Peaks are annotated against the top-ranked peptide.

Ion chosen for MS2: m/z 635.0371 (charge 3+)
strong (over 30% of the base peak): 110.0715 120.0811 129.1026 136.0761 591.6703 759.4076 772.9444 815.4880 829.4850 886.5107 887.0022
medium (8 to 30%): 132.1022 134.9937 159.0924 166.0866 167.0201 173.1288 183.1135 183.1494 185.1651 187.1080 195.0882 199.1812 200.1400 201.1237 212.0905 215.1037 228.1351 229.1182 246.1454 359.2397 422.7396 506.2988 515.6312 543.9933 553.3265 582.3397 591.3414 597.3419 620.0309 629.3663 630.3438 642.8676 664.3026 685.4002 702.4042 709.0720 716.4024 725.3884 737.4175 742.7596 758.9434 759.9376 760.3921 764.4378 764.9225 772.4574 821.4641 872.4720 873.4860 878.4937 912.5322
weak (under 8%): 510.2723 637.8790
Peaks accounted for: 132.1022 [y1+] | 246.1454 [y2+] | 630.3438 [b5+] | 872.4720 [b7+] | 642.8676 [b10++] | 716.4024 [b11++] | 772.9444 [b12++] | 829.4850 [b13++] | 886.5107 [b14++] | 228.1351 [y2-H2O+] | 229.1182 [y2-NH3+] | 764.4378 [b12-NH3++] | 629.3663 [prec-NH3+++] | 120.0811 [imm(F)]
Candidate sequences: {"RKCLEELQKRFILNL": "98%"}
Calculated monoisotopic mass: 1902.0873 Da
Explained intensity: 26%
Bonds covered: 7 of 14
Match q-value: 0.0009
Protein match: Proteasome subunit beta type-2 (PSMB2, P49721)
Protein positions: 161-175
Measured neutral mass: 1902.089 Da
Residues whose order the peaks leave open: R1-E5, E6-L7, Q8-R10

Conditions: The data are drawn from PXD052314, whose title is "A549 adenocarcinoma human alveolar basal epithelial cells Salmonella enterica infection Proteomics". The study covers Escherichia coli and Homo sapiens. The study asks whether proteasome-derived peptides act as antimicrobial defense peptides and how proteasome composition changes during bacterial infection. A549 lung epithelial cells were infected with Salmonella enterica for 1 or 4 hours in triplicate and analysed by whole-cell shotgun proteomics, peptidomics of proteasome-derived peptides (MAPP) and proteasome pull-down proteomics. The sample: strain: A549; material: cells. The peptides were measured without protease digestion. Instrument = Orbitrap Exploris 480; fragmentation = HCD.